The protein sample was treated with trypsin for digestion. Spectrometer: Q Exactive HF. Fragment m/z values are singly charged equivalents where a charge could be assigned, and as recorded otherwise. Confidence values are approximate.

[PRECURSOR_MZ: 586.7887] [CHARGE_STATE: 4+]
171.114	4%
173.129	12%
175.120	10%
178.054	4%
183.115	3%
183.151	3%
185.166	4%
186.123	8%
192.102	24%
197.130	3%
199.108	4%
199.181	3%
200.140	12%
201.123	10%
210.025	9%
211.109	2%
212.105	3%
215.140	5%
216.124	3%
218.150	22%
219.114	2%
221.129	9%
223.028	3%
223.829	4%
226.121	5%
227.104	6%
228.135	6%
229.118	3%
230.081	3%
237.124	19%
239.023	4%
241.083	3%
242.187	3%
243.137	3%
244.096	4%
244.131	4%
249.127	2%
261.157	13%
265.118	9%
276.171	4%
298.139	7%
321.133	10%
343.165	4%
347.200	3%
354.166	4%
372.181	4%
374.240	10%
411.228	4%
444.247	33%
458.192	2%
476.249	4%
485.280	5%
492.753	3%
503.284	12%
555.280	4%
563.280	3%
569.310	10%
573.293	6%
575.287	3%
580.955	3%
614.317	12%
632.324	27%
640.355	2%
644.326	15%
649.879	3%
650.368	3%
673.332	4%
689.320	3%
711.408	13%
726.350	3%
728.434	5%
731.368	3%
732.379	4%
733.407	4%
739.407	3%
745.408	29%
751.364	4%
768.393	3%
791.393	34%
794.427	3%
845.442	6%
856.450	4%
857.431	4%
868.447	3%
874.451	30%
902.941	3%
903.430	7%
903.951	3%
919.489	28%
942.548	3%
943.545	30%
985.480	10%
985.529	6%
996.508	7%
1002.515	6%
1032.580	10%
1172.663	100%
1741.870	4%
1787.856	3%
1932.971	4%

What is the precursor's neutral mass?
From (m/z − 1.00728) × 4 we get 2343.126 Da.

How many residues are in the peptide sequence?
The peptide is 20 residues long.

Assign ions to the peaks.
218.150 -> y2 +AK; 444.247 -> y4 +PE; 573.293 -> y5 +E; 644.326 -> y6 +A; 791.393 -> y7 +F; 919.489 -> y8 +K; 1032.580 -> y9 +I; 902.941 -> y16++; 1932.971 -> y17 +K; 265.118 -> b2 +YT; 726.350 -> b6; 200.140 -> y2-H2O; 201.123 -> y2-NH3; 555.280 -> y5-H2O; 1787.856 -> y16-NH3; 237.124 -> a2; 298.139 -> internal AEP; 343.165 -> internal NEV; 458.192 -> internal DNEV; 476.249 -> internal KFAE

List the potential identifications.
YTFKDAEDNEVIKFAEPEAK
Conf.: near certain

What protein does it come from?
Eukaryotic peptide chain release factor subunit 1 (SUP45, P12385, Saccharomyces cerevisiae), residues 328 to 347.

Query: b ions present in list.
b2 and b6.